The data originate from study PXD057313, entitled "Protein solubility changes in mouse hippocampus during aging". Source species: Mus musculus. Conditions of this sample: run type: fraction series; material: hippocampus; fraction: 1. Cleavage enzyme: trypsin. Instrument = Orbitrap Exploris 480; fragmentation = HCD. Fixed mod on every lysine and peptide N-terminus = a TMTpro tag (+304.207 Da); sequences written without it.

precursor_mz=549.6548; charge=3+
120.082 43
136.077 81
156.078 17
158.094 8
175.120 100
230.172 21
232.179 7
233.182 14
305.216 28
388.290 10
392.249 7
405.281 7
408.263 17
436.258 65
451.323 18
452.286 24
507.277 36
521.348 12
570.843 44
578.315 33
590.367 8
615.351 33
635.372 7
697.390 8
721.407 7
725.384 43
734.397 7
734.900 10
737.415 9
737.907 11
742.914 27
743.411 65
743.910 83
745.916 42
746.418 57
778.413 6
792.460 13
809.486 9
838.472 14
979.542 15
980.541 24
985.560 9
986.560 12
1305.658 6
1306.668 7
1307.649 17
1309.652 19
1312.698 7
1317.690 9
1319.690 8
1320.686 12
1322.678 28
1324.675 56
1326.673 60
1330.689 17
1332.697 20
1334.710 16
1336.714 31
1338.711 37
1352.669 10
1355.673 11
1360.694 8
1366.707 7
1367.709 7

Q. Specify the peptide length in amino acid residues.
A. 9 amino acid residues.

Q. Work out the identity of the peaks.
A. y1 (175.120), y4 (809.486), y7^2 (570.843), b1 (392.249), b2 (507.277), b3 (578.315), b4 (725.384), b5 (838.472), y1-NH3 (158.094), y4-NH3 (792.460), a4 (697.390), internal SKD (635.372), immonium F (120.082), cleaved tag (305.216)

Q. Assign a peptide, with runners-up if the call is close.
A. SDAFLSKDR, 0.99

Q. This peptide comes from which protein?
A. DmX-like protein 2 (Dmxl2, Q8BPN8), residues 1152 to 1160.

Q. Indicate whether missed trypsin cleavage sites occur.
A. Cleavage did not occur after K7; the total is 1.

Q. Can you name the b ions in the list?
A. b1, b2, b3, b4 and b5.